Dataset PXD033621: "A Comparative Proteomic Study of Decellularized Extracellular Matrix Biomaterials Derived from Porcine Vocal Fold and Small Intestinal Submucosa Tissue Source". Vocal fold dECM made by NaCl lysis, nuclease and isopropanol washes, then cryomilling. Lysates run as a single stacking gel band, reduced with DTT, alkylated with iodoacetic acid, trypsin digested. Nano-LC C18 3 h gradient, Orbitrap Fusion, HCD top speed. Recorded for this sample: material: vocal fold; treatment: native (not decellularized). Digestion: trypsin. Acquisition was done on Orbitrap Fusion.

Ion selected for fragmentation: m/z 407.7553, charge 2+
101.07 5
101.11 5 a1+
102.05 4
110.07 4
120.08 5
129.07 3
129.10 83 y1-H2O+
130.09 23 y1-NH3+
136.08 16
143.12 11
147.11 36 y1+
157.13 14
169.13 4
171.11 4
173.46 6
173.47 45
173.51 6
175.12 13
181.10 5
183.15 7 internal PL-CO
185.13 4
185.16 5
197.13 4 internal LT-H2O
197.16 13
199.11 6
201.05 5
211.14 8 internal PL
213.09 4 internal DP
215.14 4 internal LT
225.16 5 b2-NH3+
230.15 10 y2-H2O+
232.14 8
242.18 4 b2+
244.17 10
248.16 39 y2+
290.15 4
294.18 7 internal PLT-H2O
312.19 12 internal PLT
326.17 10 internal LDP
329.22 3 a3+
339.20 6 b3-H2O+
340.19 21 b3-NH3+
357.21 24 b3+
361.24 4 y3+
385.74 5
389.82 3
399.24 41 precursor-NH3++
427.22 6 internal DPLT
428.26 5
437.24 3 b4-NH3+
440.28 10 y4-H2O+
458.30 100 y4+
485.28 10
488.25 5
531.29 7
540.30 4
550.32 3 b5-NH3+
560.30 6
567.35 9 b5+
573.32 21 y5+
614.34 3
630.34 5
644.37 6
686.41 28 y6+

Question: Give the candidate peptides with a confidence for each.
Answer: KLDPLTK, probability 99%

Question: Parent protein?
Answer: Alpha-1-antichymotrypsin 2 (SERPINA3-2, A0A8D1FDI9), residues 201 to 207 (not unique: other genes encoding it, 5).

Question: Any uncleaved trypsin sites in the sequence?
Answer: The peptide has 1, after K1.

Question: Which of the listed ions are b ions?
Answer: b2, b3 and b5.